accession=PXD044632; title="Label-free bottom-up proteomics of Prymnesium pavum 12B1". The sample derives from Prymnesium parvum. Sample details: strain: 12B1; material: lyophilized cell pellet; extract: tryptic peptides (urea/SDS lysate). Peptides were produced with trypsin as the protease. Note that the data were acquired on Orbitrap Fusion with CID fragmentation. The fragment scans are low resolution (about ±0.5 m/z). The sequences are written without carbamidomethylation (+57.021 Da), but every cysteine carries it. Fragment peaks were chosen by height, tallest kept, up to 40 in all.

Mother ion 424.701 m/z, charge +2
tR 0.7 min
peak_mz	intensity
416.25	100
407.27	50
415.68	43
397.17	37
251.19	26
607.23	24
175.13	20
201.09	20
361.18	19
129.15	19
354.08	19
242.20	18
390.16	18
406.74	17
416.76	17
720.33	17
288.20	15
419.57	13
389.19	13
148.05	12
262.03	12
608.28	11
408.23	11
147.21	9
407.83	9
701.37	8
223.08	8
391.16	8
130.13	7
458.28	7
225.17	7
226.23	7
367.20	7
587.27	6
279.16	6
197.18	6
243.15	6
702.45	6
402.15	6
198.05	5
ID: LKSEENE
Certainty: 0.95
Close rivals: none
Modifications: none
Chemical formula: C34H57N9O16
Monoisotopic mass: 847.3923 Da
Share of listed intensity explained: 22%
Cleavages seen: 4 of 6
Protein match: 60S ribosomal protein L32 (AB1Y20_016503, A0AB34ICY6)
Protein positions: 127-133
Precursor neutral mass: 847.387 Da
Order not fixed by the main ion series: L1-K2, S3-E4
Marked peaks: 415.68 -> parent-H2O²⁺; 607.23 -> y5; 242.20 -> b2; 148.05 -> y1; 262.03 -> y2; 608.28 -> y5 M+1; 701.37 -> b6; 458.28 -> b4; 225.17 -> b2-NH3; 587.27 -> b5